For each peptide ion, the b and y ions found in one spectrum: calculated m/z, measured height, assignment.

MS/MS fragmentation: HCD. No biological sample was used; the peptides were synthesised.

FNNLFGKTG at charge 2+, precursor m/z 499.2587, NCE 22
[177.087]=26 <y2>
[262.119]=66 <b2>
[305.182]=7 <y3>
[362.203]=44 <y4>
[368.703]=3 <y7^2>
[376.162]=40 <b3>
[411.219]=1 <b7^2>
[425.725]=3 <y8^2>
[461.743]=12 <b8^2>
[489.246]=26 <b4>
[509.272]=100 <y5>
[622.356]=29 <y6>
[636.314]=11 <b5>
[693.336]=3 <b6>
[736.399]=66 <y7>
[821.430]=8 <b7>
[850.442]=18 <y8>
[922.478]=1 <b8>

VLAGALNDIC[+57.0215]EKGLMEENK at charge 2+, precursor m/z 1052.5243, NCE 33
[147.113]=11 <y1>
[213.160]=90 <b2>
[261.156]=83 <y2>
[341.218]=53 <b4>
[390.198]=18 <y3>
[412.255]=93 <b5>
[519.241]=41 <y4>
[525.340]=13 <b6>
[650.281]=65 <y5>
[754.409]=19 <b8>
[790.358]=13 <y13^2>
[820.387]=100 <y7>
[882.419]=12 <y15^2>
[910.930]=34 <y16^2>
[946.448]=60 <y17^2>
[948.482]=55 <y8>
[1002.990]=29 <y18^2>
[1077.525]=19 <y9>
[1237.555]=68 <y10>
[1350.639]=36 <y11>
[1465.666]=29 <y12>
[1579.709]=28 <y13>

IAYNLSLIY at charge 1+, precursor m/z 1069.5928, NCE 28
[185.128]=6 <b2>
[295.165]=9 <y2>
[348.192]=9 <b3>
[462.235]=100 <b4>
[495.281]=2 <y4>
[575.319]=57 <b5>
[608.365]=2 <y5>
[662.351]=71 <b6>
[722.408]=2 <y6>
[775.435]=99 <b7>
[885.472]=3 <y7>
[888.519]=40 <b8>

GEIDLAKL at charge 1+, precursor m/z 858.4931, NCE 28
[187.071]=22 <b2>
[260.197]=80 <y2>
[300.155]=40 <b3>
[331.234]=58 <y3>
[415.182]=100 <b4>
[444.318]=36 <y4>
[528.266]=62 <b5>
[559.345]=24 <y5>
[599.304]=81 <b6>
[672.429]=19 <y6>
[727.398]=16 <b7>

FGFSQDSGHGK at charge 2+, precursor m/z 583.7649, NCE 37
[147.113]=8 <y1>
[204.134]=26 <y2>
[205.097]=63 <b2>
[341.193]=33 <y3>
[352.166]=8 <b3>
[364.670]=2 <y7^2>
[398.215]=19 <y4>
[408.186]=14 <y8^2>
[439.198]=5 <b4>
[481.720]=7 <y9^2>
[485.247]=51 <y5>
[510.231]=5 <y10^2>
[600.274]=52 <y6>
[728.332]=20 <y7>
[815.364]=100 <y8>
[962.433]=18 <y9>
[1019.454]=31 <y10>

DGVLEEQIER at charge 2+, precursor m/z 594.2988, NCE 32
[173.056]=10 <b2>
[175.119]=14 <y1>
[272.124]=48 <b3>
[304.162]=12 <y2>
[385.208]=4 <b4>
[417.246]=7 <y3>
[458.740]=3 <y7^2>
[514.251]=2 <b5>
[545.304]=15 <y4>
[674.347]=48 <y5>
[803.389]=80 <y6>
[916.473]=100 <y7>

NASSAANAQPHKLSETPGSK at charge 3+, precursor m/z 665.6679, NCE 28
[147.113]=1 <y1>
[186.087]=31 <b2>
[273.119]=5 <b3>
[360.151]=1 <b4>
[388.219]=8 <y4>
[431.188]=2 <b5>
[473.764]=1 <y9^2>
[489.267]=2 <y5>
[502.226]=1 <b6>
[542.293]=1 <y10^2>
[590.820]=9 <y11^2>
[618.309]=1 <y6>
[645.831]=2 <b13^2>
[654.849]=2 <y12^2>
[687.306]=1 <b8>
[690.367]=5 <y13^2>
[705.341]=3 <y7>
[747.389]=15 <y14^2>
[782.908]=32 <y15^2>
[815.364]=1 <b9>
[818.425]=28 <y8>
[818.426]=28 <y16^2>
[861.942]=49 <y17^2>
[905.458]=100 <y18^2>
[940.977]=4 <y19^2>
[1083.579]=1 <y10>
[1180.632]=6 <y11>

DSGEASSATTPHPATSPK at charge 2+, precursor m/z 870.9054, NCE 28
[244.166]=20 <y2>
[460.167]=29 <b5>
[600.335]=51 <y6>
[676.844]=26 <y14^2>
[705.269]=16 <b8>
[834.447]=100 <y8>
[935.495]=34 <y9>
[1036.542]=56 <y10>
[1107.579]=35 <y11>
[1141.476]=21 <b12>
[1194.611]=36 <y12>
[1281.643]=52 <y13>
[1352.680]=32 <y14>